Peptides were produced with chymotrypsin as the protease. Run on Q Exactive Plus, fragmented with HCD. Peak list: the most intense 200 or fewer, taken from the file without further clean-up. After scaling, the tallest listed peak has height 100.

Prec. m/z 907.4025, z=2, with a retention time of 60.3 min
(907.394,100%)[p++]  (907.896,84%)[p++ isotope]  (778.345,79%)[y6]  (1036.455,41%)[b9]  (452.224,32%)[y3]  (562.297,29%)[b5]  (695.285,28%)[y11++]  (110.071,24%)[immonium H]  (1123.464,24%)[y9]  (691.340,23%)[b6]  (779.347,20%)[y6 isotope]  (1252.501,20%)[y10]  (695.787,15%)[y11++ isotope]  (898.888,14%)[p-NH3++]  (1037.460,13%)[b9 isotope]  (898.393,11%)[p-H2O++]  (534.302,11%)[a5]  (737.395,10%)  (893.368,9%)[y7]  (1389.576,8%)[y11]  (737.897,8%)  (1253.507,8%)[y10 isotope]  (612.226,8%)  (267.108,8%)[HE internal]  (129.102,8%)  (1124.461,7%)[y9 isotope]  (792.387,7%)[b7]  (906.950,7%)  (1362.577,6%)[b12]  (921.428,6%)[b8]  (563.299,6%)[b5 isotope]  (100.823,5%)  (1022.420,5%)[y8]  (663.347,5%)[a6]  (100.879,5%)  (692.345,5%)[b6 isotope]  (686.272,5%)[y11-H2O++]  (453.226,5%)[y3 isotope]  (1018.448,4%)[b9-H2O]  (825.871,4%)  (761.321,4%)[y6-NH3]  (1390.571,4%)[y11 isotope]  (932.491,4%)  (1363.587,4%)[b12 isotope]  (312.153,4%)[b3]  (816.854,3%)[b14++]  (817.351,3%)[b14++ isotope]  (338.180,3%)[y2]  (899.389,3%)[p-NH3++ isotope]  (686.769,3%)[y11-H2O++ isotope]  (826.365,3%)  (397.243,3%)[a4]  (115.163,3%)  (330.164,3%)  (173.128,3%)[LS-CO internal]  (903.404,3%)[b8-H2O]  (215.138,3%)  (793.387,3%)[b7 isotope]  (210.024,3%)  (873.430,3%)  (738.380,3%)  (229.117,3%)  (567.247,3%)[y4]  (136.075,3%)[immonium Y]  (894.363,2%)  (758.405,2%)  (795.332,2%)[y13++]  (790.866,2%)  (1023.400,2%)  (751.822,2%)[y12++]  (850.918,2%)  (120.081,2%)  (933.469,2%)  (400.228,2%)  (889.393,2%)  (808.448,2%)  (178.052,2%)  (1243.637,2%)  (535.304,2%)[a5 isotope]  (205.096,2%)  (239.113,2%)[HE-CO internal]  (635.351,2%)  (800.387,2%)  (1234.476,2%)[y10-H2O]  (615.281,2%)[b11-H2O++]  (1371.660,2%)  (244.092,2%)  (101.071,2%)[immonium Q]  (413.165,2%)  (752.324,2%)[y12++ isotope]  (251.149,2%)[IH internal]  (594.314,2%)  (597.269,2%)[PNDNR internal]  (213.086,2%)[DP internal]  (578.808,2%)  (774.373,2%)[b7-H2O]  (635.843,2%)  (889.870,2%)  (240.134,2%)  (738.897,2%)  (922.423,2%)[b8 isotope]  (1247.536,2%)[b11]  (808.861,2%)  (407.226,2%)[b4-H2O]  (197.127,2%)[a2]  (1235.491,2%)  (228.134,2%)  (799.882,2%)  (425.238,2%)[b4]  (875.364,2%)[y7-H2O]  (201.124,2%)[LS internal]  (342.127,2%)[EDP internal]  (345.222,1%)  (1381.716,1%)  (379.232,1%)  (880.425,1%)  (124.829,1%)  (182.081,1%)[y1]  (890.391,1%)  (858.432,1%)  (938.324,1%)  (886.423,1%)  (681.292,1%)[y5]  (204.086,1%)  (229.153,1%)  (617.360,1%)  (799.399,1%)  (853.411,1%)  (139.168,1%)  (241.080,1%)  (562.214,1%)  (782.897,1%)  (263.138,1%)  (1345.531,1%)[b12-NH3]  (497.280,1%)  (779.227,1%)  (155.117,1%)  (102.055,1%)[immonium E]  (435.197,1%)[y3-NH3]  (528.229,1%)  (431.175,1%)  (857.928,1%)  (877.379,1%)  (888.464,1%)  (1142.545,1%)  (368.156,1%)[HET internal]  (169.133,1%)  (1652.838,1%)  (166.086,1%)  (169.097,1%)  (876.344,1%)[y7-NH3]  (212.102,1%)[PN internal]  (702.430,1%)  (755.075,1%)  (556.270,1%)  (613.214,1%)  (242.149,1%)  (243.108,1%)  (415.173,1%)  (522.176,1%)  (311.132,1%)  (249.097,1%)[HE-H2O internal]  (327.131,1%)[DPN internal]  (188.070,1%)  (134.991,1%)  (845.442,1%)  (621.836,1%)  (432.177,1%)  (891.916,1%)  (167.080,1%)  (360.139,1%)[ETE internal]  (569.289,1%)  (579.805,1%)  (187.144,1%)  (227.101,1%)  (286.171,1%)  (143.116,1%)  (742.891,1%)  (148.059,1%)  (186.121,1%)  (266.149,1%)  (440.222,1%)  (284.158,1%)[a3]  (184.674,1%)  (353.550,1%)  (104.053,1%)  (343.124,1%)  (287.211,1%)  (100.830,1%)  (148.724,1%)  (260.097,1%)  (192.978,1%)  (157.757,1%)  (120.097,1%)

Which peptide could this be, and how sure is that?
[Gln->pyro-Glu]-QLSIHETEDPNDNRY
Reliability: very high, 99%
Other possibilities: none

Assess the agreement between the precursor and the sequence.
Calc. m/z 907.4030, error -0.6 ppm.

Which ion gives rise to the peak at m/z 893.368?
The ion y7 accounts for m/z 893.368: the last 7 residues (DPNDNRY), charge 1+.

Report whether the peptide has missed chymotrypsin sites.
The peptide has 1, after L2.